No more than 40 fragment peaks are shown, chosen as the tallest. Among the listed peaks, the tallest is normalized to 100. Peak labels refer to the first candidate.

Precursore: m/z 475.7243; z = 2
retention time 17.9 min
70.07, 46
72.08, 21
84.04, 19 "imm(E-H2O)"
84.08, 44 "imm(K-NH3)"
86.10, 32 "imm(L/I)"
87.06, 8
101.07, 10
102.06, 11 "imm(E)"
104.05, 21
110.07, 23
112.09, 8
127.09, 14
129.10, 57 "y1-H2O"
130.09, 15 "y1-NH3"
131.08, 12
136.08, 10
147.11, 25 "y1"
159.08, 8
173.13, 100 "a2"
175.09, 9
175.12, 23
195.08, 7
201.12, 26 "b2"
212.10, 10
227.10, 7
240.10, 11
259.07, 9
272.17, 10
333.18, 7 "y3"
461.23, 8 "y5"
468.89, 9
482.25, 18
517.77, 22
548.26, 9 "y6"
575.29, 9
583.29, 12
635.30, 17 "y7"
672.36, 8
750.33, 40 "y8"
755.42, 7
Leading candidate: SLDSSGAGEK
Assignment confidence: confident, 99%
Mods: none
Elemental formula: C37H63N11O18
Calculated monoisotopic mass: 949.4353 Da
Explained intensity: 54%
Source protein: Bcl-2-like protein 13 (Bcl2l13, P59017)
Protein positions: 285-294
Residues the ladder does not order: S1-L2, G6-A7, G8-E9

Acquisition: In terms of species, the sample is from Mus musculus. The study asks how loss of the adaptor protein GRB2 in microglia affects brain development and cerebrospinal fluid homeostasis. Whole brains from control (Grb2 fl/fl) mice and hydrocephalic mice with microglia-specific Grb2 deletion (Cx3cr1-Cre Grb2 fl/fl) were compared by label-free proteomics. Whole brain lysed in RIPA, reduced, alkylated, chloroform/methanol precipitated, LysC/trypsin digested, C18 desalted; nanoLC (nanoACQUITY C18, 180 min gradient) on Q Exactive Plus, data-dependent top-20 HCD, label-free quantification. Digestion was done with trypsin. Fragmentation: HCD; instrument: Q Exactive Plus.